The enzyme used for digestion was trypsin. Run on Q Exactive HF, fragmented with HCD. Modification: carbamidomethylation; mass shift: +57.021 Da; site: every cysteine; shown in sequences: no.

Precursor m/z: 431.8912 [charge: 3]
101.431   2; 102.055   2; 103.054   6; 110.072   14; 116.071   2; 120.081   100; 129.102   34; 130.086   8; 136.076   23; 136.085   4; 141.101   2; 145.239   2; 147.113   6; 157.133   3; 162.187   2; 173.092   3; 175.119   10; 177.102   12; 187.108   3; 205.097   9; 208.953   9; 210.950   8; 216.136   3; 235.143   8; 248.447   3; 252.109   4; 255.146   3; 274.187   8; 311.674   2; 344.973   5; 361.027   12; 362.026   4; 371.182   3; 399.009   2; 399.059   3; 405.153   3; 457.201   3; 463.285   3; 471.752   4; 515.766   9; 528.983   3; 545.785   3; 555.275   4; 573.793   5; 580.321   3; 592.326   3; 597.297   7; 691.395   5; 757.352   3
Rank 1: FGFGGHVETSKK
ID confidence: 0.99
Modifications: none; Theoretical neutral mass: 1292.6513 Da; Mass error: +0.3 ppm; Explained intensity: 55%; Bonds covered: 7 of 11; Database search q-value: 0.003; Measured neutral mass: 1292.652 Da
Matched peaks: imm(E) 102.055, imm(H) 110.072, imm(F) 120.081, y1-H2O 129.102, y1-NH3 130.086, y1 147.113, a2 177.102, b2 205.097, internal GGH 252.109, y4 463.285, y9++ 471.752, y11++ 573.793, y5 592.326, y6 691.395